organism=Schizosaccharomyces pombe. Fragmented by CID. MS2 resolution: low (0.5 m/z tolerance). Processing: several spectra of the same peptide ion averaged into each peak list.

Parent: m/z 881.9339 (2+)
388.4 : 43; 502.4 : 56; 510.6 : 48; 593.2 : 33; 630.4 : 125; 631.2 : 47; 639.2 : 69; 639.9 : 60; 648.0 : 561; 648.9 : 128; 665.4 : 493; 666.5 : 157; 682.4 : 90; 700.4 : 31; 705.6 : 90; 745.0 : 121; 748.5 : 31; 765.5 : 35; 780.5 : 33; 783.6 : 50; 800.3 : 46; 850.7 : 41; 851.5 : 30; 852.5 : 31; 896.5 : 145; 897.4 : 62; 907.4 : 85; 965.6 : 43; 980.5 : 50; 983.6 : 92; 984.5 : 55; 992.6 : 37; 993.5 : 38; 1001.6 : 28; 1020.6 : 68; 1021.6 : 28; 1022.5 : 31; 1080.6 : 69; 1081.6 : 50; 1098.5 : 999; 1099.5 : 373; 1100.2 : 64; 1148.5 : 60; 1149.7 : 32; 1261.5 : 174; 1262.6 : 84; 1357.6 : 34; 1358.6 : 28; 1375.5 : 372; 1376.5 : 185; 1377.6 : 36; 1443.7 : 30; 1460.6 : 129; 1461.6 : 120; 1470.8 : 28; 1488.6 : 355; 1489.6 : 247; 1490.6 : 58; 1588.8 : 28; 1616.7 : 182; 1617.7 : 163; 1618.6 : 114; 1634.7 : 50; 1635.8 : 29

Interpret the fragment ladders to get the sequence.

Precursor at m/z 881.9339 and 2+, hence neutral mass 1761.853 Da.

We read the y series from the C-terminus, starting from water plus a proton (19.018):
y 388.4: +369.4 = a gap of unknown composition
y 502.4: +114.0 = N
y 665.4: +163.0 = Y
y 780.5: +115.1 = D
y 980.5: +200.0 = possibly A + E, or C + P, or L/I + S, or T + V (order not shown)
Spacing between the final y ion and MH+: 782.4 = a gap of unknown composition

Take a proton (1.007) as the start and read the b series from the N-terminus:
b 682.4: +681.4 = a gap of unknown composition
b 896.5: +214.1 = possibly D + V, or L/I + T (order not shown)
b 983.6: +87.1 = S
b 1098.5: +114.9 = D
b 1261.5: +163.0 = Y
b 1375.5: +114.0 = N
b 1488.6: +113.1 = L/I
b 1616.7: +128.1 = K/Q
Last b ion to MH+ minus water: 128.1 = K/Q

Between the cleavages of b 682.4 and y 980.5, by the precursor mass: 101.0 = T
Between the cleavages of b 896.5 and y 980.5, by the precursor mass: 113.1 = L/I

What the steps support is [gap 681.4]TLSDYNL(K/Q)(K/Q); they leave the rest open. Mass does not tell L from I, so L stands for either.

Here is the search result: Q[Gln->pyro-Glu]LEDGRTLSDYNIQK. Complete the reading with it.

Gap 681.4 -> Q[Gln->pyro-Glu]LEDGR (681.308)
Total: 1761.853 Da calculated, 1761.853 Da from the precursor.

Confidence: 0.99
Peak assignments:
| m/z | ion |
|---|---|
| 1098.5 | b10 |
| 648.0 | y11^2+ |
| 665.4 | y5 |
| 1099.5 | b10 isotope |
| 1375.5 | b12 |
| 1488.6 | b13 |
| 1489.6 | b13 isotope |
| 1376.5 | b12 isotope |
| 1616.7 | b14 |
| 1261.5 | b11 |
| 1617.7 | b14 isotope |
| 666.5 | y5 isotope |
| 896.5 | b8 |
| 1460.6 | a13 |
| 745.0 | b13^2+ |
| 983.6 | b9 |
| 705.6 | y12^2+ |
| 682.4 | b6 |
| 1262.6 | b11 isotope |
| 1080.6 | b10-H2O |
| 897.4 | b8 isotope |
| 502.4 | y4 |
| 984.5 | b9 isotope |
| 1634.7 | y14-NH3 |
| 980.5 | y8 |
| 965.6 | b9-H2O |
| 388.4 | y3 |
| 765.5 | b7-H2O |
| 1357.6 | b12-H2O |
| 780.5 | y6 |
| 1635.8 | y14-NH3 isotope |
| 1470.8 | b13-H2O |
| 1588.8 | a14 |